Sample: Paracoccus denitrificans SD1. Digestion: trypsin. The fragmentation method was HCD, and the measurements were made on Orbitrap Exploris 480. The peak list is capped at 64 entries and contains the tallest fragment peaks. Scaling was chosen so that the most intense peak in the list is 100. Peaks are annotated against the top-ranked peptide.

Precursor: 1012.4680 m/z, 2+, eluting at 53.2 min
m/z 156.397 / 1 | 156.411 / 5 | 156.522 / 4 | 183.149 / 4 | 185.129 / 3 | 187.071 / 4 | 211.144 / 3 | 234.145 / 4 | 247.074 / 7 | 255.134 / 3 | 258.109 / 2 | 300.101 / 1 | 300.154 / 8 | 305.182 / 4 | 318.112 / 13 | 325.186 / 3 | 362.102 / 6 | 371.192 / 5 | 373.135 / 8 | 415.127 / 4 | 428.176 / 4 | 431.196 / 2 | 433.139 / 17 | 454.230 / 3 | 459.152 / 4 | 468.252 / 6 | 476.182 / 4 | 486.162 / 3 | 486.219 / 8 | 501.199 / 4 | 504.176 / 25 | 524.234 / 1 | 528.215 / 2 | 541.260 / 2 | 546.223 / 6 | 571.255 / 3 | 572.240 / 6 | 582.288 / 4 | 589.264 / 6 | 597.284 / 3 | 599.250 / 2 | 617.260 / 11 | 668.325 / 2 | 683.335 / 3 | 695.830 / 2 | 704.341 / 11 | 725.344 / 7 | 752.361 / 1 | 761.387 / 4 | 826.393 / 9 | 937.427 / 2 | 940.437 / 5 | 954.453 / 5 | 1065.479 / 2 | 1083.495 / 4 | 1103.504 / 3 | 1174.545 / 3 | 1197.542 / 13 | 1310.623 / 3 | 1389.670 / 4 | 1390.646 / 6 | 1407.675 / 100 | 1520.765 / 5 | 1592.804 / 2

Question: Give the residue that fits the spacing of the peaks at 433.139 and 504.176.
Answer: Observed 71.037, residue mass 71.037, matched to alanine (A).

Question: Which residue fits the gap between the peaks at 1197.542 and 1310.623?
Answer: The match is leucine or isoleucine (L/I): gap 113.081, residue mass 113.084.

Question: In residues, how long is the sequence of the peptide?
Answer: Residues: 19.

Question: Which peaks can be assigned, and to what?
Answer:
  1407.675 y13
  504.176 b5
  433.139 b4
  1197.542 y11
  318.112 b3
  617.260 b6
  704.341 y13²⁺
  826.393 y8
  300.154 int DAL
  247.074 int DM
  725.344 y7
  362.102 int DMD
  1390.646 y13-NH3
  589.264 a6
  954.453 y9
  1520.765 y14
  1389.670 y13-H2O
  1083.495 y10
  476.182 a5
  183.149 int LP-CO
  234.145 y2
  415.127 b4-H2O
  187.071 b2
  305.182 y3
  582.288 int PINEQ
  1310.623 y12
  185.129 int AL
  211.144 int LP
  325.186 int PIN
  454.230 int PINE
  683.335 int PINEQT
  597.284 y5
  486.162 b5-H2O
  937.427 y9-NH3
  695.830 y13-NH3²⁺
  668.325 y6
  599.250 b6-H2O
  431.196 int MDAL
  258.109 int EQ
  1065.479 y10-H2O
  300.101 b3-H2O

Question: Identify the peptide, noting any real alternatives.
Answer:
1. ADMDALPINEQTGAEYASK 0.99

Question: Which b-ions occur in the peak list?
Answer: b2, b3, b4, b5 and b6.